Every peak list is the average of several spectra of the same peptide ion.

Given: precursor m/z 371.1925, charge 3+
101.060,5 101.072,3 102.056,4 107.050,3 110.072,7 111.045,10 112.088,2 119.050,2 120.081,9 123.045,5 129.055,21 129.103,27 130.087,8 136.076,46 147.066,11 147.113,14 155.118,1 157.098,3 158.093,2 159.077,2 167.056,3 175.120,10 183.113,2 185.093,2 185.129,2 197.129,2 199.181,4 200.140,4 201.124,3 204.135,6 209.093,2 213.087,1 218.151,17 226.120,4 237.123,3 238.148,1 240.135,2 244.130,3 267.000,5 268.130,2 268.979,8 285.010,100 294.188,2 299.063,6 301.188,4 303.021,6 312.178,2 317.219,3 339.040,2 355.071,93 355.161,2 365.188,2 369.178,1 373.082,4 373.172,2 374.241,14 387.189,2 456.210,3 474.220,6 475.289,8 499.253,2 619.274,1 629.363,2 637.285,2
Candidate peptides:
  DKETYTGVAK - confident
Modified residues: none
Molecular formula: C48H78N12O18
Calculated mass: 1110.5557 Da
Cleavages seen: 8 of 9
From protein: sn-glycerol-3-phosphate-binding periplasmic protein UgpB (ugpB, P0AG80)
Organism: Escherichia coli
Annotation:
102.056: Imm-E
129.103: y1-H2O
130.087: y1-NH3
136.076: Imm-Y
147.113: y1
200.140: y2-H2O
201.124: y2-NH3
218.151: y2
226.120: b2-H2O
238.148: y5^2+
244.130: b2
317.219: y3
355.161: b3-H2O
365.188: precursor-H2O^3+
373.172: b3
374.241: y4
456.210: b4-H2O
474.220: b4
475.289: y5
619.274: b5-H2O
637.285: b5

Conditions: Source species: Escherichia coli. The experiment used HCD for fragmentation.